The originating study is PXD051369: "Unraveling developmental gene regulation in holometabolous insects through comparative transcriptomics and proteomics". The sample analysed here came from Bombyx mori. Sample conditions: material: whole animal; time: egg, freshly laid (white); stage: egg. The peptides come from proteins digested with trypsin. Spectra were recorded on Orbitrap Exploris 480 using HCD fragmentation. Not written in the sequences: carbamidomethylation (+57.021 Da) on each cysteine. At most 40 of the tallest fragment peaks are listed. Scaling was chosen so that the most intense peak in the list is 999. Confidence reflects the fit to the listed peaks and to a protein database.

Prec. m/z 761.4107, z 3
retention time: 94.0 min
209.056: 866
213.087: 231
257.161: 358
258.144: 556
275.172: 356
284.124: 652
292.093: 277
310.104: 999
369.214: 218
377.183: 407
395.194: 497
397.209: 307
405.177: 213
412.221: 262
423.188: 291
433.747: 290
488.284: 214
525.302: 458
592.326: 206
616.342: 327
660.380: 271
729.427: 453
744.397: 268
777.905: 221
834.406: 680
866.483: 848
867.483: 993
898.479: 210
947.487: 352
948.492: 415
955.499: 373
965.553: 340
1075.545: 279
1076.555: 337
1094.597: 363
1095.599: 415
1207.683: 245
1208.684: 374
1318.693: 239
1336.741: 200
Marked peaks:
* 209.056 = b2
* 213.087 = int PD
* 257.161 = y2-H2O
* 258.144 = y2-NH3
* 275.172 = y2
* 284.124 = int PDA
* 292.093 = b3-H2O
* 310.104 = b3
* 395.194 = a4
* 397.209 = int PDAI
* 405.177 = b4-H2O
* 412.221 = int KPDA
* 423.188 = b4
* 433.747 = y7++
* 488.284 = y4
* 616.342 = y5
* 729.427 = y6
* 834.406 = b8
* 866.483 = y7
* 947.487 = b9
* 948.492 = b9 isotope
* 965.553 = y8
* 1075.545 = b10
* 1076.555 = b10 isotope
* 1094.597 = y9
* 1095.599 = y9 isotope
* 1207.683 = y10
Best match: EGTIKPDAIQIEVHLQNVQK with a sodium ion in place of a proton (+21.982 Da); the site is not settled
Estimated probability: 0.90
Source protein: 3DE-3beta-reductase (101735876, A0A1B2G267)
Residues: 192-211
Taxon: Bombyx mori
Neutral mass: 2281.210 Da